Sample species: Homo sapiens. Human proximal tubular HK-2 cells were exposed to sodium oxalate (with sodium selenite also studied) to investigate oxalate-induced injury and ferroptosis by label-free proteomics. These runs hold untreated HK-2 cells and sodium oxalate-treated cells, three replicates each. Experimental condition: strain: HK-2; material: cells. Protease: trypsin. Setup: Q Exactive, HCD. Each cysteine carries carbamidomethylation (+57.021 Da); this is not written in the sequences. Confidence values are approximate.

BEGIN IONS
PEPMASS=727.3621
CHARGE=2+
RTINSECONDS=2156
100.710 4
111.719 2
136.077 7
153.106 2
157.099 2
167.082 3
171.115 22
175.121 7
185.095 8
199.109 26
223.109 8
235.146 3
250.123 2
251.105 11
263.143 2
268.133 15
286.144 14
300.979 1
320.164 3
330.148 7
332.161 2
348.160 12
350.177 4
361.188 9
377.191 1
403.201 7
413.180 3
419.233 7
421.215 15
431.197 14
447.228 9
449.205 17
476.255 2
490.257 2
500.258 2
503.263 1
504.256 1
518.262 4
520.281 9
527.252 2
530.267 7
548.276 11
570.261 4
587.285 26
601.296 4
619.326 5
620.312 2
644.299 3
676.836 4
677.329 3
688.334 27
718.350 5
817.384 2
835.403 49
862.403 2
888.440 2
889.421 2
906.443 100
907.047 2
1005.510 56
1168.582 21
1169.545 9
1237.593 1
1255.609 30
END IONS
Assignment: TPSYVAFTPEGER
Reliability: 0.99
Molecular formula: C65H96N16O22; Monoisotopic mass: 1452.6885 Da; Backbone bonds with an ion: 10 of 12; Protein's organism: Homo sapiens; Residues whose order the peaks leave open: P9-E10, G11-E12
Labelled peaks: 175.121 -> y1 | 361.188 -> y3 | 587.285 -> y5 | 688.334 -> y6 | 835.403 -> y7 | 906.443 -> y8 | 1005.510 -> y9 | 503.263 -> y9++ | 1168.582 -> y10 | 1255.609 -> y11 | 676.836 -> y12++ | 199.109 -> b2 | 286.144 -> b3 | 449.205 -> b4 | 548.276 -> b5 | 570.261 -> y5-NH3 | 817.384 -> y7-H2O | 888.440 -> y8-H2O | 889.421 -> y8-NH3 | 1237.593 -> y11-H2O | 268.133 -> b3-H2O | 431.197 -> b4-H2O | 530.267 -> b5-H2O | 171.115 -> a2 | 421.215 -> a4 | 520.281 -> a5 | 718.350 -> precursor-H2O++ | 157.099 -> int PS-CO | 167.082 -> int PS-H2O | 185.095 -> int PS | 223.109 -> int SY-CO | 235.146 -> int YV-CO | 251.105 -> int SY | 263.143 -> int YV | 320.164 -> int AFT | 330.148 -> int PSY-H2O | 332.161 -> int SYV-H2O | 348.160 -> int PSY | 350.177 -> int SYV | 419.233 -> int VAFT | 447.228 -> int PSYV | 136.077 -> Imm-Y